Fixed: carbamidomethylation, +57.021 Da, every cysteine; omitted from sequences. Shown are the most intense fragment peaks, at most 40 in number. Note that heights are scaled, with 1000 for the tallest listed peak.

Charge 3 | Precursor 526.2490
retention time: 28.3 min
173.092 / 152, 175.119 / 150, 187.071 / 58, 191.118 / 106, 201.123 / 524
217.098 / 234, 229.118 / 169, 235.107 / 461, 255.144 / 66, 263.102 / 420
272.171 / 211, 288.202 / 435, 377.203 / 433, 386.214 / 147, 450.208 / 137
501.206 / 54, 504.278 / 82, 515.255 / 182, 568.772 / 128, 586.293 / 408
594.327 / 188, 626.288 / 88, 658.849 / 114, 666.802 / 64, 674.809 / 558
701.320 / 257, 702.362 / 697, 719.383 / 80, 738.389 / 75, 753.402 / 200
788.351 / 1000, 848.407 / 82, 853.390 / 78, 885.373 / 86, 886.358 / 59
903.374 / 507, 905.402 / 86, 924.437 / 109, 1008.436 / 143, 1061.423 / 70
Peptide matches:
- VEPDKCESQTDIR (prob. 90%)
Formula: C63H105N19O26S | Monoisotopic mass: 1575.7199 Da | Backbone bonds with an ion: 9 of 12 | Precursor neutral mass: 1575.725 Da | Stretches of unproven order: V1-E2, S8-Q9, T10-D11
Fragment matches: 175.12 [y1], 201.12 [a2], 229.12 [b2], 288.20 [y2], 450.21 [y11+++], 504.28 [y4], 568.77 [y9++], 626.29 [y10++], 674.81 [y11++], 719.38 [y6], 848.41 [y7], 1008.44 [y8]
Likely interfering peptide: FDSDAENPR (2+, m/z 525.73): 263.10 [b2], 272.17 [y2], 386.21 [y3], 515.26 [y4], 586.29 [y5], 701.32 [y6], 788.35 [y7], 903.37 [y8]

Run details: The sample was sourced from Cricetulus griseus. Recorded for this sample: strain: CHO-K1 (monoclonal antibody producing); material: cells; medium: SFM-II; treatment: temperature shift to 31 °C. The digestion used trypsin. Note that the data were acquired on Orbitrap Eclipse with HCD fragmentation.